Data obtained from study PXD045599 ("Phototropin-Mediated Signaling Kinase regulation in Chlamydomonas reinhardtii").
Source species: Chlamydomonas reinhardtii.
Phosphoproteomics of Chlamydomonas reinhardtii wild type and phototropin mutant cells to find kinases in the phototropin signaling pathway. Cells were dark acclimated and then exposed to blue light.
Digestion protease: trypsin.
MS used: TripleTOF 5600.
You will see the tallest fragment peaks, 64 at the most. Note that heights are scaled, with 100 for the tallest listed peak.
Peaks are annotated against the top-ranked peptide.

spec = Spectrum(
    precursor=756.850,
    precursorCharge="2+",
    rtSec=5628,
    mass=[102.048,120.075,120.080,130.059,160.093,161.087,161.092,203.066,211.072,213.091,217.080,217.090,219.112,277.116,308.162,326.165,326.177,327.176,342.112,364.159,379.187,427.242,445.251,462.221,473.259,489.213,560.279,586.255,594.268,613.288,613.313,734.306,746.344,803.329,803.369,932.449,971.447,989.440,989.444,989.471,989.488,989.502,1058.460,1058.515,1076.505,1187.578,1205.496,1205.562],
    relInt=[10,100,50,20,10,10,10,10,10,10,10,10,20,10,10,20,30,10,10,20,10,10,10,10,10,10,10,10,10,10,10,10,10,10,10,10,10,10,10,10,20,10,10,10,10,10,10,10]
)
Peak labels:
* 161.092 = y2
* 308.162 = y3
* 326.165 = b3
* 560.279 = b5
* 746.344 = b7
* 803.369 = b8
* 989.440 = b9
* 1205.496 = b11
* 613.288 = b6-H2O
* 1058.460 = b10-H2O
* 120.080 = imm(F)
Candidate: DPLFSADGWSEFAA
Estimated confidence: 0.99
Formula: C70H93N15O23
Theoretical neutral mass: 1511.6569 Da
Protein match: Photosystem I reaction center subunit XI, chloroplastic (CHLRE_12g486300v5, A8IL32)
Taxon: Chlamydomonas reinhardtii